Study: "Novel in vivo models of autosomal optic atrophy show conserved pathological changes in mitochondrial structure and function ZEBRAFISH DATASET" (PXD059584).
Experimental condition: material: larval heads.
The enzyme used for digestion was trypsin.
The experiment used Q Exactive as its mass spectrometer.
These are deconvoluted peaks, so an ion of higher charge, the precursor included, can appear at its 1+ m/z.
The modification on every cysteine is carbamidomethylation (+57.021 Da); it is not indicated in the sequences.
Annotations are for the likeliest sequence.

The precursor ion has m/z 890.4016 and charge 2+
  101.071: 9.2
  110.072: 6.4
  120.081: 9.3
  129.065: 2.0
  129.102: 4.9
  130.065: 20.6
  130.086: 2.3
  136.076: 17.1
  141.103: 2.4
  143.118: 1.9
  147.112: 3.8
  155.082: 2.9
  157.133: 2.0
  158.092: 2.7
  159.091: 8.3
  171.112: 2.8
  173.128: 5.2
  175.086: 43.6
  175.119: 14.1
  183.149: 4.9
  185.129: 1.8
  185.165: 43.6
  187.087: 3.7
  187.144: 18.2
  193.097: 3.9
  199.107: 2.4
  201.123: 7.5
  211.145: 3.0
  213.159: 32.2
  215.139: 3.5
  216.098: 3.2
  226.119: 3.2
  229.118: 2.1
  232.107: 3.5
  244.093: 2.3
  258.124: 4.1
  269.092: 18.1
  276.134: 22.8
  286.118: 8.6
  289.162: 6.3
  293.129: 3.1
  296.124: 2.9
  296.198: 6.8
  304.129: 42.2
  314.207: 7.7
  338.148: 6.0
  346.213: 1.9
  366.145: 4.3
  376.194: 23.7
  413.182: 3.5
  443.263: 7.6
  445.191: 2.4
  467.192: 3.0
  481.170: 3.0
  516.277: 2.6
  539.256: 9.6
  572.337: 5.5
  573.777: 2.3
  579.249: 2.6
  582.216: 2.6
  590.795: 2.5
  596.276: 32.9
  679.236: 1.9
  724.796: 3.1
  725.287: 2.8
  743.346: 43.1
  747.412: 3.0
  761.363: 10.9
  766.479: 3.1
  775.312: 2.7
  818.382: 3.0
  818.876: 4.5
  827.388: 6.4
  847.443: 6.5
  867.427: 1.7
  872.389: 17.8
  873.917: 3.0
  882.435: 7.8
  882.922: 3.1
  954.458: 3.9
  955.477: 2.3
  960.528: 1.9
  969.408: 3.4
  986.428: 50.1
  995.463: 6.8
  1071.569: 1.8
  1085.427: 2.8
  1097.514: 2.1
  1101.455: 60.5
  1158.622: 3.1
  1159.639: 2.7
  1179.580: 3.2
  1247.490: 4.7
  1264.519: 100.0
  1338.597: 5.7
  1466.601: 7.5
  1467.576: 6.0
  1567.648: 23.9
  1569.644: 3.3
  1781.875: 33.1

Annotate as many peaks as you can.
175.12 is y1 | 289.16 is y2 | 376.19 is y3 | 539.26 is y4 | 596.28 is y5 | 743.35 is y6 | 872.39 is y7 | 986.43 is y8 | 1101.46 is y9 | 1264.52 is y10 | 1466.60 is y11 | 1567.65 is y12 | 213.16 is b2 | 314.21 is b3 | 516.28 is b4 | 158.09 is y1-17 | 579.25 is y5-17 | 969.41 is y8-17 | 1247.49 is y10-17 | 724.80 is y11-18^2 | 725.29 is y11-17^2 | 775.31 is y12-18^2 | 296.20 is b3-18 | 185.17 is a2 | 173.13 is int. VT-28 | 201.12 is int. VT | 216.10 is int. NE-28 | 244.09 is int. NE | 276.13 is int. TW[+15.9949]-28 | 286.12 is int. TW[+15.9949]-18 | 304.13 is int. TW[+15.9949] | 338.15 is int. W[+15.9949]Y-28 | 366.15 is int. W[+15.9949]Y | 467.19 is int. TW[+15.9949]Y | 481.17 is int. W[+15.9949]YD | 582.22 is int. TW[+15.9949]YD | 120.08 is F immonium | 136.08 is Y immonium | 159.09 is W immonium

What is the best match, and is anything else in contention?
LVTW[+15.9949]YDNEFGYSNR
Assignment confidence: strong

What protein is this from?
Glyceraldehyde-3-phosphate dehydrogenase (gapdh, Q5XJ10), residues 308 to 321.